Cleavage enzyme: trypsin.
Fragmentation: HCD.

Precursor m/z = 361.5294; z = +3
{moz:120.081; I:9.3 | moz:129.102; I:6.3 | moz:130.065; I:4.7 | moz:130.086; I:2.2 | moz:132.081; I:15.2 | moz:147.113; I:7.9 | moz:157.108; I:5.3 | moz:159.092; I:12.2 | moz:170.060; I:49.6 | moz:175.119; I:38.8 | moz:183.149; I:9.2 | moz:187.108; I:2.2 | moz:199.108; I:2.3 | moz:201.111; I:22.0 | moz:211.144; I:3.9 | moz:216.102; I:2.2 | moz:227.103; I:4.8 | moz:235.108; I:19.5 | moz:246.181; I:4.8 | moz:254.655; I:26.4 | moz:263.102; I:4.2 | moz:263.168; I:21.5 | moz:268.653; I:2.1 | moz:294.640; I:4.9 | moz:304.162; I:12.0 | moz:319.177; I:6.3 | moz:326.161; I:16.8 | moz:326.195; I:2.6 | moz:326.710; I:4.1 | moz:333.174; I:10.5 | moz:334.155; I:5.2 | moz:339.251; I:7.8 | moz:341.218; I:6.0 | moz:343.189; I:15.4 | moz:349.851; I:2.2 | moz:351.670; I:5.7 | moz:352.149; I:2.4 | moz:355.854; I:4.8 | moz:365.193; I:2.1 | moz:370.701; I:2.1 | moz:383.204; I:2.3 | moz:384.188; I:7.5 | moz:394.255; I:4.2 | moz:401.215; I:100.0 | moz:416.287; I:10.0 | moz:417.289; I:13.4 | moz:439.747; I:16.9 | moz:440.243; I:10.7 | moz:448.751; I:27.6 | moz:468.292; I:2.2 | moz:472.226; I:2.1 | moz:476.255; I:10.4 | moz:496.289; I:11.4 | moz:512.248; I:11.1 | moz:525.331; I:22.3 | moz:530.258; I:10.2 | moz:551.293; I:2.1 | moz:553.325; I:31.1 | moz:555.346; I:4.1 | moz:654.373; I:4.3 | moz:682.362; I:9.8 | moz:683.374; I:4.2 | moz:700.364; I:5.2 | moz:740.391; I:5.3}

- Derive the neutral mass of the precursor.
  1081.566 Da, which is the difference m/z − 1.00728 multiplied by 3.

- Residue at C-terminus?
  The residue is arginine (R).

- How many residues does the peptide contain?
  The peptide is 8 residues long.

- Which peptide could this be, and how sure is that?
  WRPIQ[Deamidated]PER
Confidence: high, 99%
Alternatives: n/a

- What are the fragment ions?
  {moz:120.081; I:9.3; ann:? | moz:129.102; I:6.3; ann:? | moz:130.065; I:4.7; ann:? | moz:130.086; I:2.2; ann:? | moz:132.081; I:15.2; ann:? | moz:147.113; I:7.9; ann:? | moz:157.108; I:5.3; ann:y1-18 | moz:159.092; I:12.2; ann:immonium W | moz:170.060; I:49.6; ann:? | moz:175.119; I:38.8; ann:y1 | moz:183.149; I:9.2; ann:int. PI-28 | moz:187.108; I:2.2; ann:? | moz:199.108; I:2.3; ann:int. Q[Deamidated]P-28 | moz:201.111; I:22.0; ann:y3^2 | moz:211.144; I:3.9; ann:int. PI | moz:216.102; I:2.2; ann:? | moz:227.103; I:4.8; ann:int. Q[Deamidated]P | moz:235.108; I:19.5; ann:? | moz:246.181; I:4.8; ann:? | moz:254.655; I:26.4; ann:? | moz:263.102; I:4.2; ann:? | moz:263.168; I:21.5; ann:? | moz:268.653; I:2.1; ann:b4-17^2 | moz:294.640; I:4.9; ann:? | moz:304.162; I:12.0; ann:y2 | moz:319.177; I:6.3; ann:? | moz:326.161; I:16.8; ann:b2-17 | moz:326.195; I:2.6; ann:? | moz:326.710; I:4.1; ann:? | moz:333.174; I:10.5; ann:b5-17^2 | moz:334.155; I:5.2; ann:? | moz:339.251; I:7.8; ann:? | moz:341.218; I:6.0; ann:? | moz:343.189; I:15.4; ann:b2 | moz:349.851; I:2.2; ann:? | moz:351.670; I:5.7; ann:? | moz:352.149; I:2.4; ann:? | moz:355.854; I:4.8; ann:prec-17^3 | moz:365.193; I:2.1; ann:? | moz:370.701; I:2.1; ann:y6^2 | moz:383.204; I:2.3; ann:y3-18 | moz:384.188; I:7.5; ann:y3-17 | moz:394.255; I:4.2; ann:? | moz:401.215; I:100.0; ann:y3 | moz:416.287; I:10.0; ann:? | moz:417.289; I:13.4; ann:? | moz:439.747; I:16.9; ann:y7-18^2 | moz:440.243; I:10.7; ann:b3 | moz:448.751; I:27.6; ann:y7^2 | moz:468.292; I:2.2; ann:? | moz:472.226; I:2.1; ann:? | moz:476.255; I:10.4; ann:? | moz:496.289; I:11.4; ann:int. RPIQ[Deamidated] | moz:512.248; I:11.1; ann:y4-18 | moz:525.331; I:22.3; ann:a4 | moz:530.258; I:10.2; ann:y4 | moz:551.293; I:2.1; ann:? | moz:553.325; I:31.1; ann:b4 | moz:555.346; I:4.1; ann:? | moz:654.373; I:4.3; ann:a5 | moz:682.362; I:9.8; ann:b5 | moz:683.374; I:4.2; ann:? | moz:700.364; I:5.2; ann:? | moz:740.391; I:5.3; ann:y6}

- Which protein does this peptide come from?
  Ceramide kinase-like protein (CERKL, Q49MI3), residues 70 to 77.

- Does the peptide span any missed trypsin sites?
  Zero.

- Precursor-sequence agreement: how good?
  The calculated m/z is 361.5296, so the error is -0.5 ppm.

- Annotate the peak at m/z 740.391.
  The peak at m/z 740.391 is assigned to y6, which represents the last 6 residues (PIQPER), charge 1+.